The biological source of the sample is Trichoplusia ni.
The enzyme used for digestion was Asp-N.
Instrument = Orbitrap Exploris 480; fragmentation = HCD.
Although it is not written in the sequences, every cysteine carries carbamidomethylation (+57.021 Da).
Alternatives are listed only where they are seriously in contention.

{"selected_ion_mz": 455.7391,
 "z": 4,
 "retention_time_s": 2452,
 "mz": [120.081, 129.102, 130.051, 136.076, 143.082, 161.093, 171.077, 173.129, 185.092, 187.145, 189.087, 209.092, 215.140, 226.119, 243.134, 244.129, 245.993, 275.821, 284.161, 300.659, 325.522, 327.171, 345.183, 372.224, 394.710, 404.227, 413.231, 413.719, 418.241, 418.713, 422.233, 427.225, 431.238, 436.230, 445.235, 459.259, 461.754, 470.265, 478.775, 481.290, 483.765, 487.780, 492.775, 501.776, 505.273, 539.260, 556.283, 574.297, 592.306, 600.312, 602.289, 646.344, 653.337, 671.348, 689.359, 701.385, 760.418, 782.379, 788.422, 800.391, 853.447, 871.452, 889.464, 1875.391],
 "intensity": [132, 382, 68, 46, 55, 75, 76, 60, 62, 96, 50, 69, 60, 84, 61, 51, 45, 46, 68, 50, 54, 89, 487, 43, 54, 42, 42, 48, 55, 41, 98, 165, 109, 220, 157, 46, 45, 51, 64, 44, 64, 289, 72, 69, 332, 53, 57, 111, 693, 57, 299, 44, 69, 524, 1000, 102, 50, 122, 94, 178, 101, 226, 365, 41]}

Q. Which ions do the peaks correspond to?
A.
143.082  y2-H2O
161.093  y2
171.077  int. ST-H2O
185.092  int. PS
187.145  int. TI-CO
189.087  int. ST
215.140  int. TI
226.119  b2-H2O
243.134  int. IE
244.129  b2
345.183  y7++
372.224  b3
394.710  b7++
418.241  y4
436.230  b8-H2O++
445.235  b8++
459.259  b4
492.775  b9-H2O++
501.776  b9++
505.273  y5
574.297  y6-H2O
592.306  y6
600.312  int. PSSRTA
671.348  y7-H2O
689.359  y7
701.385  b6
760.418  a7
788.422  b7
800.391  y8-H2O
871.452  b8-H2O
889.464  b8

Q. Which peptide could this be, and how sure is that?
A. {"DKKSIESTIEPSSRTAA": "98%"}